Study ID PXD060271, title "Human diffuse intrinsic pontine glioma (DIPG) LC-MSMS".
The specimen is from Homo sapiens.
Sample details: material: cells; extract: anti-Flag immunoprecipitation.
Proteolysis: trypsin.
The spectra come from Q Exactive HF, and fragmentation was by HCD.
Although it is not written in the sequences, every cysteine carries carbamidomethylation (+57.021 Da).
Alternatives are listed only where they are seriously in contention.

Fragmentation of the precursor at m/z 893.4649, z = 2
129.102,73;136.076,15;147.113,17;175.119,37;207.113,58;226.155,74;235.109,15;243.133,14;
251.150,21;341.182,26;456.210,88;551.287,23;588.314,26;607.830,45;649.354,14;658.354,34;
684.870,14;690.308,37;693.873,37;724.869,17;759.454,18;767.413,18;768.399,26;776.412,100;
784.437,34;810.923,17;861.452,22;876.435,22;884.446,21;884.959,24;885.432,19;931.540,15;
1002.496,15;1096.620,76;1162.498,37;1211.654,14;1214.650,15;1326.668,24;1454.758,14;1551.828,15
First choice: SFPKDDPSKPVHLTAF
Match confidence: secure, 99%
Lower-ranked matches: none in contention
Mods: none
Theoretical neutral mass: 1784.9097 Da
Explained intensity: 60%
Bond coverage: 9 of 15
Protein: Large ribosomal subunit protein uL3 (RPL3, P39023)
Taxon: Homo sapiens
Neutral mass: 1784.915 Da
Peptide ends: one end was not made by the enzyme
Stretches of unproven order: S1-F2, P7-K9, P10-V11, H12-L13, T14-A15
Peaks accounted for:
129.102,73 (n/a);136.076,15 (n/a);147.113,17 (n/a);175.119,37 (n/a);207.113,58 (a2);226.155,74 (PK internal);235.109,15 (b2);243.133,14 (n/a);
251.150,21 (HL internal);341.182,26 (PKD internal);456.210,88 (PKDD internal);551.287,23 (n/a);588.314,26 (y5);607.830,45 (n/a);649.354,14 (n/a);658.354,34 (n/a);
684.870,14 (n/a);690.308,37 (b6);693.873,37 (n/a);724.869,17 (b13(2+));759.454,18 (n/a);767.413,18 (y14-18(2+));768.399,26 (n/a);776.412,100 (y14(2+));
784.437,34 (y7);810.923,17 (b15(2+));861.452,22 (n/a);876.435,22 (n/a);884.446,21 (prec-18(2+));884.959,24 (prec-17(2+));885.432,19 (n/a);931.540,15 (n/a);
1002.496,15 (b9);1096.620,76 (y10);1162.498,37 (n/a);1211.654,14 (y11);1214.650,15 (n/a);1326.668,24 (y12);1454.758,14 (y13);1551.828,15 (y14)